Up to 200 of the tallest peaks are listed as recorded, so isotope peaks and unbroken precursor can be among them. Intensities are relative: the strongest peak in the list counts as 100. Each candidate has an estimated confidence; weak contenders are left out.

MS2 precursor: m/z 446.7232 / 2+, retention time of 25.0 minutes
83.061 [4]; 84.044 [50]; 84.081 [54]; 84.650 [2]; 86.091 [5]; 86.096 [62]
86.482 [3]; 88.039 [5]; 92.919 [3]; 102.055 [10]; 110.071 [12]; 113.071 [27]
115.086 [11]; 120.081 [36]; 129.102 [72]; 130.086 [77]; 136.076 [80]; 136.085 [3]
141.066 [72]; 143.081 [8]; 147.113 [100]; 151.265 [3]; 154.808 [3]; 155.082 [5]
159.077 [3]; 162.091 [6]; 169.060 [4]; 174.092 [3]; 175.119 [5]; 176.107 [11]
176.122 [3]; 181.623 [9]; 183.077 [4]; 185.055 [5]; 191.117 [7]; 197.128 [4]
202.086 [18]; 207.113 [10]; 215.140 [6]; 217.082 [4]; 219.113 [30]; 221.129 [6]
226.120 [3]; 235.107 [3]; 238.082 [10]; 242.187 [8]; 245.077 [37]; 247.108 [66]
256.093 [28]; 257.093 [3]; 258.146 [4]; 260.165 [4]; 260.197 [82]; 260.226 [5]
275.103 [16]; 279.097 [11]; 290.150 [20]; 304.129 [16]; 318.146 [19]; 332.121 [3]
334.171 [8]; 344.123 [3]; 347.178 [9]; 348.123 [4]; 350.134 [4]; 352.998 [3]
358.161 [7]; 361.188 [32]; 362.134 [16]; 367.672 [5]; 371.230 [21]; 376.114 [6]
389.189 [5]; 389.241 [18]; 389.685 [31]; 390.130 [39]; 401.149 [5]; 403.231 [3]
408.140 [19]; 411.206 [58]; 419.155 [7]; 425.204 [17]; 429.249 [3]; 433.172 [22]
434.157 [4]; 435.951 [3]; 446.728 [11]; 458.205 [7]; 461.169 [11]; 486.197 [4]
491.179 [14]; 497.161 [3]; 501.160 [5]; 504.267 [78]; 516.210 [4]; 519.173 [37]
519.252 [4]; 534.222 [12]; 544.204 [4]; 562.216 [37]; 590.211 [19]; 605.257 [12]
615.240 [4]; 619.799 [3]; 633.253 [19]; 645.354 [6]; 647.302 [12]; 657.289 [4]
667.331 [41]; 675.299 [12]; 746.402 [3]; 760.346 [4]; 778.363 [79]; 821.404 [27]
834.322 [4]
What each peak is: 147.11: y1 +K | 260.20: y2 +I | 389.24: y3 +E | 504.27: y4 +D | 667.33: y5 +Y | 334.17: y5(2+) | 821.40: y7 +AT(-18.01) | 411.21: y7(2+) | 143.08: b2 +AA | 226.12: b3 +T(-18.01) | 633.25: b6 +YDE | 129.10: y1-H2O | 130.09: y1-NH3 | 242.19: y2-H2O | 371.23: y3-H2O | 486.20: b5-H2O | 615.24: b6-H2O | 115.09: a2 | 605.26: a6 | 446.73: p(2+) | 318.15: int(AT(-18.01)Y) | 344.12: int(T(-18.01)YD-H2O) | 358.16: int(DEI) | 362.13: int(T(-18.01)YD) | 390.13: int(YDE-H2O) | 408.14: int(YDE) | 433.17: int(AT(-18.01)YD) | 491.18: int(T(-18.01)YDE) | 84.04: E-H2O immonium | 84.08: K-NH3 immonium | 86.10: L/I immonium | 88.04: D immonium | 102.06: E immonium | 136.08: Y immonium
Likeliest peptide: AAT(-18.01)YDEIK
Conf.: high, 90%
Mods: dehydration on T3
Formula: C40H61N9O14
Precursor mass error: -2.2 ppm
Intensity explained: 53%
Bonds covered: 7 of 7
Neutral mass: 891.432 Da
Stretches of unproven order: none

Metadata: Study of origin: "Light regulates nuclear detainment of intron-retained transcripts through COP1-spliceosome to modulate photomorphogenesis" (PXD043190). The sample under study is from Arabidopsis thaliana. Sample details: genotype: DCS2 overexpression (YFP tag); treatment: immunoprecipitation bait DCS2 (YFP tag). The digesting enzyme was trypsin. MS/MS on Orbitrap Fusion, fragmentation by HCD.